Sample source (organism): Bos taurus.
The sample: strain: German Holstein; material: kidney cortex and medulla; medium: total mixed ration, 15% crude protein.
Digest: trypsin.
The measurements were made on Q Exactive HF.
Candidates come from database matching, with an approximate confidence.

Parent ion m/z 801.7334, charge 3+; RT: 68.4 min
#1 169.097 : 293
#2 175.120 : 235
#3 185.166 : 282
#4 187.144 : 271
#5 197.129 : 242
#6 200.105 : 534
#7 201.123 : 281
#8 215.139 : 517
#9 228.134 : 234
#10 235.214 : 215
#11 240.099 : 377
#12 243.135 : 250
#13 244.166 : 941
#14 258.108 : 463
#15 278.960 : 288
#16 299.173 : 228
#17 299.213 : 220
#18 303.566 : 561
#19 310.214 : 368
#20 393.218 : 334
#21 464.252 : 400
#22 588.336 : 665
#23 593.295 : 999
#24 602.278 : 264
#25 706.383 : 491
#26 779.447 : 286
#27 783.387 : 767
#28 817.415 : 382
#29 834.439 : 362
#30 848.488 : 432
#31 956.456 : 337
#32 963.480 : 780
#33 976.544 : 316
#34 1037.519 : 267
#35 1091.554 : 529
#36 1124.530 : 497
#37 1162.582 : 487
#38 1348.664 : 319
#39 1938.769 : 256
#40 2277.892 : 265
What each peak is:
- 393.218: y3
- 464.252: y4
- 593.295: y5
- 706.383: y6
- 834.439: y7
- 963.480: y8
- 1091.554: y9
- 1162.582: y10
- 1348.664: y12
- 215.139: b2
- 956.456: b9
- 817.415: y7-NH3
- 197.129: b2-H2O
- 310.214: b3-H2O
- 1037.519: b10-H2O
- 1124.530: b11-H2O
- 187.144: a2
- 200.105: internal AQ
- 240.099: internal QE-H2O
- 243.135: internal LE
- 258.108: internal QE
- 299.173: internal VAQ
Peptide call: ITLEGPTEDVSVAQEQIEAM(ox)VK
Estimated confidence: confident, 99%
Also possible: none
Modified residues: oxidation on M20 | Calculated monoisotopic mass: 2402.1887 Da | Explained intensity: 58% | Protein: Vigilin (HDLBP, A0A3Q1NND0) | Species: Bos taurus